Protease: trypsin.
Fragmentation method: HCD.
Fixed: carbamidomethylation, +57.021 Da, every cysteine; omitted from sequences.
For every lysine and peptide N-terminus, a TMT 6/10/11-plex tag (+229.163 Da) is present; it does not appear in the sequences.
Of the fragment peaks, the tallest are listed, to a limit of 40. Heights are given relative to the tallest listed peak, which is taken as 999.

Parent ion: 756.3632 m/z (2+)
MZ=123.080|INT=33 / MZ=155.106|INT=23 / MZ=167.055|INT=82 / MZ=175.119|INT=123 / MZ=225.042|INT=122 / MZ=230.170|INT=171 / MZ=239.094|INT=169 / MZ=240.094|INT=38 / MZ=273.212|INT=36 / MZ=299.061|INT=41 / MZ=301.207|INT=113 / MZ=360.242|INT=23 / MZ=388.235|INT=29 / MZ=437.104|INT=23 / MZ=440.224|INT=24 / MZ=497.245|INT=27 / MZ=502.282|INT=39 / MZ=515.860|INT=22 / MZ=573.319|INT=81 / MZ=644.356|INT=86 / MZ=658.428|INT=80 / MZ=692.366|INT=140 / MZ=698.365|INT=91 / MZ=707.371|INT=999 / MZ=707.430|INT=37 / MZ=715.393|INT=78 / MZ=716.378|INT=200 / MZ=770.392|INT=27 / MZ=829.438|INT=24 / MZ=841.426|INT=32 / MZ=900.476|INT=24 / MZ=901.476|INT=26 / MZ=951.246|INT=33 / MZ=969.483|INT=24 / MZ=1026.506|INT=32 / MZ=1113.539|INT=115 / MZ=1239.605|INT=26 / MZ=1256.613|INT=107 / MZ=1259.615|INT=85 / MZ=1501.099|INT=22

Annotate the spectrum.
| m/z | ion |
|---|---|
| 175.12 | y1 +R |
| 301.21 | b1 +A |
| 388.24 | b2 +S |
| 502.28 | b4 +GG |
| 573.32 | b5 +A |
| 644.36 | b6 +A |
| 715.39 | b7 +A |
| 829.44 | b9 +GG |
| 900.48 | b10 +A |
| 770.39 | y10-H3PO4 |
| 841.43 | y11-H3PO4 |
| 969.48 | y13-H3PO4 |
| 1113.54 | y15-H3PO4 |
| 1026.51 | b12-H3PO4 |
| 273.21 | a1 |
| 360.24 | a2 |
| 707.37 | prec-H3PO4++ |
| 230.17 | cleaved tag |
| 901.48 | b10 13C |

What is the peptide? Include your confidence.
ASGGAAAGGAGS[Phospho]GGVR
Estimated confidence: high, 99%

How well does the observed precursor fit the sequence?
Computed m/z 756.3619, giving +1.7 ppm error.

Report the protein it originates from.
Uncharacterized protein (CHLRE_02g095115v5, A0A2K3E1N1), residues 85 to 100.

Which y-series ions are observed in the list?
y1.